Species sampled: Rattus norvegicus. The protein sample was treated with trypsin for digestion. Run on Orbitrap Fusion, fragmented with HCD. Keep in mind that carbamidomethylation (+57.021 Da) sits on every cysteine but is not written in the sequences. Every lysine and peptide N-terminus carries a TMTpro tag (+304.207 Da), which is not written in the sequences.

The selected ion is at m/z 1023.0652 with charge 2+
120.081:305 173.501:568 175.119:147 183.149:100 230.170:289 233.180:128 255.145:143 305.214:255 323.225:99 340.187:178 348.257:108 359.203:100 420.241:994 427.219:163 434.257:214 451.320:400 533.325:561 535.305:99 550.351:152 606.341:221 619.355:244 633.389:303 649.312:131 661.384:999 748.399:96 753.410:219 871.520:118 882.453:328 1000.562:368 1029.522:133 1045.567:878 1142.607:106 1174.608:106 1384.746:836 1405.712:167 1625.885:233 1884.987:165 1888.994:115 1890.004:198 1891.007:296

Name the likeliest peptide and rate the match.
DLQPLEPTVELFSPR (near certain, 99%)

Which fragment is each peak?
120.081 [imm(F)], 175.119 [y1], 255.145 [y2-NH3], 305.214 [cleaved tag], 340.187 [int. PLE], 359.203 [y3], 420.241 [b1], 427.219 [int. EPTV], 533.325 [b2], 619.355 [y5], 633.389 [a3], 661.384 [b3], 748.399 [y6], 871.520 [b5], 1000.562 [b6], 1045.567 [y9], 1174.608 [y10], 1384.746 [y12], 1625.885 [y14]